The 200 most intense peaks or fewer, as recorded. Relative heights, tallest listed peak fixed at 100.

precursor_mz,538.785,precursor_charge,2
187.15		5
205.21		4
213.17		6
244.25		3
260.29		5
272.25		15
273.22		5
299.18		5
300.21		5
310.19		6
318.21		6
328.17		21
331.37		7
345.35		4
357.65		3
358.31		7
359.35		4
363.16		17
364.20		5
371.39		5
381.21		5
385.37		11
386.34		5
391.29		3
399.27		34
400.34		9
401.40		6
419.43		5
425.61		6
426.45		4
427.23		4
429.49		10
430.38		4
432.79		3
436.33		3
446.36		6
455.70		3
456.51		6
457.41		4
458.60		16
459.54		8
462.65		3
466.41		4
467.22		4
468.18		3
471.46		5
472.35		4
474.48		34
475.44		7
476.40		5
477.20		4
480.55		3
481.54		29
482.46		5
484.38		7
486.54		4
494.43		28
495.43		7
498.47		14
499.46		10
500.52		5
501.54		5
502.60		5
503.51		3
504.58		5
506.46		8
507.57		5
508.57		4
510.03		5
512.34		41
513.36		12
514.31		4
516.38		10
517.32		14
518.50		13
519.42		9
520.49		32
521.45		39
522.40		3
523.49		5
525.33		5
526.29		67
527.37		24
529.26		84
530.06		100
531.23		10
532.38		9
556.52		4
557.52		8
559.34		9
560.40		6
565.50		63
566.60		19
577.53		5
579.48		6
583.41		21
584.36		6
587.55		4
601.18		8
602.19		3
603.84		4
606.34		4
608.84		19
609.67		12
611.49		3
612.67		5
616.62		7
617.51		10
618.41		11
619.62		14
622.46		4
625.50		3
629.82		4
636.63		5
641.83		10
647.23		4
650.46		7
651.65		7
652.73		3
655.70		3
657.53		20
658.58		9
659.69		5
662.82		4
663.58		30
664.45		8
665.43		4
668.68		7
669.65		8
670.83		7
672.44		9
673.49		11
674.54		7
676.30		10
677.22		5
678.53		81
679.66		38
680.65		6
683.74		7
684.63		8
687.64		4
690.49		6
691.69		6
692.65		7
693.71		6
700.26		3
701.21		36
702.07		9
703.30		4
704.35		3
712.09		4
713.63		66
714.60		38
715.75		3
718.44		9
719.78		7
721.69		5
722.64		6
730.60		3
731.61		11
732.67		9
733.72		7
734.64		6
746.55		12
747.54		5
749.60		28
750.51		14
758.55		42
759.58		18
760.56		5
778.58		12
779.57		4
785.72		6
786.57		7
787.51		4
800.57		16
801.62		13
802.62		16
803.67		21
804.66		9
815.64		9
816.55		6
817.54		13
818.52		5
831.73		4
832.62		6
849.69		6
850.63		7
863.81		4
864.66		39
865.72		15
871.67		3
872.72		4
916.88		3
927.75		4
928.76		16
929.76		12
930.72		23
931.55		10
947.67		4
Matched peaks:
213.17  b2
260.29  y2
310.19  b3-H2O
328.17  b3
331.37  y3
399.27  b4
400.34  b4 iso1
481.54  y9++
494.43  y4
495.43  y4 iso1
512.34  b5
513.36  b5 iso1
530.06  precursor-H2O++
565.50  y5
566.60  y5 iso1
583.41  b6
584.36  b6 iso1
678.53  y6
679.66  y6 iso1
746.55  b7
747.54  b7 iso1
749.60  y7
750.51  y7 iso1
817.54  b8
818.52  b8 iso1
864.66  y8
865.72  y8 iso1
Peptide: DPDALAYAIK
Certainty: almost certain
Lower-ranked matches: -
Matched intensity: 29%
Cleavages seen: 8 of 9
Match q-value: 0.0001
Neutral mass: 1075.555 Da
Residues the ladder does not order: I9-K10

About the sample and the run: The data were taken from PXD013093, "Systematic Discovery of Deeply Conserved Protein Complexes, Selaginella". The sample under study is from Selaginella moellendorffii. Enzyme used for proteolysis: trypsin. Note that the instrument was Orbitrap Fusion Lumos. Low-resolution MS/MS; allow 0.5 m/z on fragment masses.